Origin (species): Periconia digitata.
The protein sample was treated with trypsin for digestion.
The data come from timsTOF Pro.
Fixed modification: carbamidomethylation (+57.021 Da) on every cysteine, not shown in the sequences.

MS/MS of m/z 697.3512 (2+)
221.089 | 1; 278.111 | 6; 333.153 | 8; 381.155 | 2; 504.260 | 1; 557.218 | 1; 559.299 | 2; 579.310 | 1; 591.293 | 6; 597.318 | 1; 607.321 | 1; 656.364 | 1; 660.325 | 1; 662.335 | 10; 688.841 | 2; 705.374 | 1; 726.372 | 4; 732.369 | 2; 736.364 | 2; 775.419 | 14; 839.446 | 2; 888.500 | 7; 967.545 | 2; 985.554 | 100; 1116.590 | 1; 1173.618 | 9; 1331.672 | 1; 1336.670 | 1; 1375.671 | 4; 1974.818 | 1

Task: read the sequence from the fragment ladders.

Precursor neutral mass is 1392.688 Da (m/z 697.3512, charge state 2+).

y-ion series, C-terminus onward, starting at 19.018 (water plus a proton):
y? 504.260: +485.242 = an unassigned stretch
y? 591.293: +87.033 = S
y? 662.335: +71.042 = A
y? 775.419: +113.084 = L/I
y? 888.500: +113.081 = L/I
y? 985.554: +97.054 = P
y? 1116.590: +131.036 = M
y? 1173.618: +57.028 = G
y? 1336.670: +163.052 = Y
Taking the last y ion from MH+ leaves 57.03 = G

Start at 1.007 (a proton) and follow the b series from the N-terminus:
b2 221.089: +220.082 = a gap (could be G + Y, in either order)
b3 278.111: +57.022 = G
b? 732.369: +454.258 = an unassigned stretch

Reading, N- to C-terminus: GYGMPLLAS<gap 485.242> (unresolved stretches are given as masses). Each L may be isoleucine.

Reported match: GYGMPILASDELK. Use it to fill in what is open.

DELK weighs 485.249, for the gap of 485.242.
The peptide's calculated mass is 1392.696 Da.

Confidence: almost certain
Matched peaks: 985.55: y9; 775.42: y7; 662.34: y6; 1173.62: y11; 888.50: y8; 278.11: b3; 591.29: y5; 967.55: y9-H2O; 732.37: b7; 688.84: parent-NH3^2+; 1116.59: y10; 1336.67: y12; 660.33: y12-NH3^2+; 504.26: y4; 221.09: b2; 597.32: internal PILASD